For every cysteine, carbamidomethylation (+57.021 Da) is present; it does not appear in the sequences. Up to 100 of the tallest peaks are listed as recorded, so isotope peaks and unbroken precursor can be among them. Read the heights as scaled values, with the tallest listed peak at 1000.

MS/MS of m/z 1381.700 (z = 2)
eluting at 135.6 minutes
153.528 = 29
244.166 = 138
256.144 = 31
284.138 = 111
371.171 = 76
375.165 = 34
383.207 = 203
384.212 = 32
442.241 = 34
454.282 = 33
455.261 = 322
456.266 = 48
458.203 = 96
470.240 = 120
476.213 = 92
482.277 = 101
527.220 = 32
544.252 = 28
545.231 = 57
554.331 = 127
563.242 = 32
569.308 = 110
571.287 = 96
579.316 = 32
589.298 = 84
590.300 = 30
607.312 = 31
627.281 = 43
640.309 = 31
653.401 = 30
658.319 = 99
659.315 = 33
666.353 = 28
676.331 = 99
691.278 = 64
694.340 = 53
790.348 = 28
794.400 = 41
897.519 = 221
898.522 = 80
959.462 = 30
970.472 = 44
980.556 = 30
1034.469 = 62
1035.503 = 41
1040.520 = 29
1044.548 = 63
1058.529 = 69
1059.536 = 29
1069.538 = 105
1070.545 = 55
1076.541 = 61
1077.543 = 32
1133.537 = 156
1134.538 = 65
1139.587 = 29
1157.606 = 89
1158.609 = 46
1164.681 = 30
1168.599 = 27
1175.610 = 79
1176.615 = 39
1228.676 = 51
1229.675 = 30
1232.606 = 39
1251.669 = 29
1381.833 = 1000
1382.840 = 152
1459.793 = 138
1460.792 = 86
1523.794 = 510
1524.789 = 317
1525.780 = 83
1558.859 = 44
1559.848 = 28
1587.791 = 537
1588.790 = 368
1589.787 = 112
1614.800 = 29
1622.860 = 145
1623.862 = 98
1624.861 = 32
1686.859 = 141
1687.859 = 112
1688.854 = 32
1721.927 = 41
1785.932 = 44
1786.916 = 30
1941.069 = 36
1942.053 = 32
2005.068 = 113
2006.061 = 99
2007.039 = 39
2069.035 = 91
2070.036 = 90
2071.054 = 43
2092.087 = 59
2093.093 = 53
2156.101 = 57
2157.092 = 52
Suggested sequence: SFGTTISPWVVPM(ox)DALM(ox)PFVVPNPK (99%)
Modified residues: oxidation on M13 and oxidation on M17 | Formula: C129H196N28O35S2 | Calculated mass: 2761.3859 Da | Matched intensity: 65% | Bond coverage: 12 of 24 | From protein: Fumarylacetoacetase (Fah, P25093) | Organism: Rattus norvegicus
Identified fragments:
| m/z | ion |
|---|---|
| 244.17 | y2+ |
| 256.14 | internal PW-CO |
| 284.14 | internal PW |
| 371.17 | internal SPW |
| 375.17 | b4-H2O+ |
| 383.21 | internal PWV |
| 384.21 | internal PWV M+1 |
| 455.26 | y4+ |
| 456.27 | y4+ M+1 |
| 470.24 | internal SPWV |
| 476.21 | b5-H2O+ |
| 482.28 | internal PWVV |
| 554.33 | y5+ |
| 579.32 | a6+ |
| 589.30 | b6-H2O+ |
| 590.30 | b6-H2O+ M+1 |
| 607.31 | b6+ |
| 653.40 | y6+ |
| 676.33 | b7-H2O+ |
| 691.28 | internal PM(ox)DALM(ox) |
| 694.34 | b7+ |
| 794.40 | y14++ |
| 897.52 | y8+ |
| 898.52 | y8+ M+1 |
| 959.46 | b9-H2O+ |
| 980.56 | y9-CH4SO+ |
| 1044.55 | y9+ |
| 1058.53 | b10-H2O+ |
| 1059.54 | b10-H2O+ M+1 |
| 1069.54 | y19-H2O++ |
| 1076.54 | b10+ |
| 1077.54 | b10+ M+1 |
| 1157.61 | b11-H2O+ |
| 1158.61 | b11-H2O+ M+1 |
| 1164.68 | y11-CH4SO+ |
| 1175.61 | b11+ |
| 1176.62 | b11+ M+1 |
| 1228.68 | y11+ |
| 1229.68 | y11+ M+1 |
| 1523.79 | y14-CH4SO+ |
| 1524.79 | y14-CH4SO+ M+1 |
| 1525.78 | y14-CH4SO+ M+2 |
| 1587.79 | y14+ |
| 1588.79 | y14+ M+1 |
| 1589.79 | y14+ M+2 |
| 1622.86 | y15-CH4SO+ |
| 1623.86 | y15-CH4SO+ M+1 |
| 1624.86 | y15-CH4SO+ M+2 |
| 1686.86 | y15+ |
| 1687.86 | y15+ M+1 |
| 1688.85 | y15+ M+2 |
| 1721.93 | y16-CH4SO+ |
| 1785.93 | y16+ |
| 2005.07 | y18-CH4SO+ |
| 2006.06 | y18-CH4SO+ M+1 |
| 2092.09 | y19-CH4SO+ |
| 2093.09 | y19-CH4SO+ M+1 |
| 2156.10 | y19+ |
| 2157.09 | y19+ M+1 |

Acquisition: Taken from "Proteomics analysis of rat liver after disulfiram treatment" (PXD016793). Organism: Rattus norvegicus. Sample conditions: strain: Sprague-Dawley; material: liver; treatment: none (standard diet alone); dose: 0 mg/kg body weight; medium: standard diet; time: 12 weeks. enzyme=trypsin. Instrument: Q Exactive (fragmentation by HCD).